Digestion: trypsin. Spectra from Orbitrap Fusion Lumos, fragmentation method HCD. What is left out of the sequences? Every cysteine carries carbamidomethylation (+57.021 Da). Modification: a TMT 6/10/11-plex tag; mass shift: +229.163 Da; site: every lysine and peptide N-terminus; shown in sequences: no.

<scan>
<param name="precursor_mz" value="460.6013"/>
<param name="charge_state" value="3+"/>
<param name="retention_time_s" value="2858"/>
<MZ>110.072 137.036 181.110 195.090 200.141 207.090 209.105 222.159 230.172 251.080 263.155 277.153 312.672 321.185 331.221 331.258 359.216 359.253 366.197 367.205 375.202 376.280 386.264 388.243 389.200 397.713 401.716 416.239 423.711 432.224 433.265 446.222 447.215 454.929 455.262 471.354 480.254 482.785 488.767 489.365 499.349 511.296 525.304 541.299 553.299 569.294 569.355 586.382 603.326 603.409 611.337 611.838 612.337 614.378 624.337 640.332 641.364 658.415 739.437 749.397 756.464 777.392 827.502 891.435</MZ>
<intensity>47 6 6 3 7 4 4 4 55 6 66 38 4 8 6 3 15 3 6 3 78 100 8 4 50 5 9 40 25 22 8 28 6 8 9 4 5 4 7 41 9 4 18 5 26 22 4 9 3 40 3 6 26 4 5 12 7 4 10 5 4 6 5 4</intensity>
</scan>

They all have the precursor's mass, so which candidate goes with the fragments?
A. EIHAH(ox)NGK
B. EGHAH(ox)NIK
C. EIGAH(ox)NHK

B. Per candidate, the matched b and y ions number 3 for A, 17 for B and 3 for C.

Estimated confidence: 0.90
Peak labels: {"imm(H)": 110.072, "internal HA-CO": 181.110, "internal GH": 195.090, "internal HA": 209.105, "cleaved tag": 230.172, "b_3^2": 277.153, "b_4^2": 312.672, "a_1": 331.221, "b_1": 359.216, "y_1-NH3": 359.253, "y_1": 376.280, "a_2": 388.243, "b_5^2": 389.200, "b_2": 416.239, "b_6^2": 446.222, "precursor-NH3^3": 454.929, "precursor-NH3^3 M+1": 455.262, "y_2-H2O": 471.354, "y_6^2": 482.785, "y_2": 489.365, "y_7^2": 511.296, "a_3": 525.304, "b_3": 553.299, "y_3-NH3": 586.382, "y_3": 603.409, "b_4": 624.337, "y_4-NH3": 739.437, "a_5": 749.397, "y_4": 756.464, "b_5": 777.392, "y_5": 827.502, "b_6": 891.435}